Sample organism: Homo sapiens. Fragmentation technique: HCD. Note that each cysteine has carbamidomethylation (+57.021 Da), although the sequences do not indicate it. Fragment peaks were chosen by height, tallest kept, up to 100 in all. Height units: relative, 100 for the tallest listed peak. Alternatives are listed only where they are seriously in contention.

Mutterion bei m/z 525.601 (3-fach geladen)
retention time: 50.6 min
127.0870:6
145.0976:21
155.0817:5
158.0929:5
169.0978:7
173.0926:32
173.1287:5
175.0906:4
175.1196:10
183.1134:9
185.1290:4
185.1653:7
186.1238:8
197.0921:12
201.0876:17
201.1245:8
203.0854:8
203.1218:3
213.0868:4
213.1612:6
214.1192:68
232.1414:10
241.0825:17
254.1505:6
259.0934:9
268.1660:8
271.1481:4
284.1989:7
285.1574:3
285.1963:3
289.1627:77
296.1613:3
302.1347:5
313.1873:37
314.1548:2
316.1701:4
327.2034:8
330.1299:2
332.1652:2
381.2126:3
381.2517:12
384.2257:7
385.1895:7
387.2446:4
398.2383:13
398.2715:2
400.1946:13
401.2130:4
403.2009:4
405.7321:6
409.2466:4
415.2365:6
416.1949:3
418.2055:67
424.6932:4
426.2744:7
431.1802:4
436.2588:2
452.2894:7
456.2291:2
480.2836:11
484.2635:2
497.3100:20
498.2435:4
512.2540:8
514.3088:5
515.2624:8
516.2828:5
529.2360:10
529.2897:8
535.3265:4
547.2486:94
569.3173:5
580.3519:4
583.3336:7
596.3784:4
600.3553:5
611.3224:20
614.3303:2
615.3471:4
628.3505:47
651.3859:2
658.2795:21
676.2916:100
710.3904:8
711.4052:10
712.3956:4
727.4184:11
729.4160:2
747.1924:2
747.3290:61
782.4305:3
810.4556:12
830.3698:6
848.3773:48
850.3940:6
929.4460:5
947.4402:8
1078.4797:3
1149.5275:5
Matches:
#1 VNVIAMVTAEEEGGR, probability 0.99
Chemical formula: C65H111N19O24S
Matched intensity: 84%
Cleavages seen: 13 of 14
Neutral mass: 1573.781 Da
Order taken from the database: V1-N2
Marked peaks:
145.0976	internal-TA-CO
155.0817	internal-TA-H2O
158.0929	y1-NH3
173.0926	internal-TA
173.1287	internal-VT-CO
175.0906	internal-AM-CO
175.1196	y1
183.1134	internal-VT-H2O
185.1290	internal-IA
185.1653	internal-VI-CO
186.1238	a2
197.0921	b2-NH3
201.0876	internal-AE
201.1245	internal-VT
203.0854	internal-AM
213.1612	internal-VI
214.1192	b2
232.1414	y2
241.0825	internal-EE-H2O
259.0934	internal-EE
284.1989	internal-VIA
285.1963	a3
289.1627	y3
296.1613	b3-NH3
302.1347	internal-TAE
313.1873	b3
314.1548	internal-MVT-H2O
316.1701	internal-IAM
327.2034	internal-NVI
330.1299	internal-AEE
332.1652	internal-MVT
398.2383	internal-NVIA
400.1946	y4-H2O
403.2009	internal-AMVT
409.2466	b4-NH3
415.2365	internal-VIAM
418.2055	y4
424.6932	y8++
426.2744	b4
431.1802	internal-TAEE
480.2836	b5-NH3
497.3100	b5
529.2360	y5-H2O
547.2486	y5
600.3553	a6
611.3224	b6-NH3
628.3505	b6
658.2795	y6-H2O
676.2916	y6
710.3904	b7-NH3
727.4184	b7
747.3290	y7
810.4556	b8-H2O
830.3698	y8-H2O
848.3773	y8
947.4402	y9
1078.4797	y10
1149.5275	y11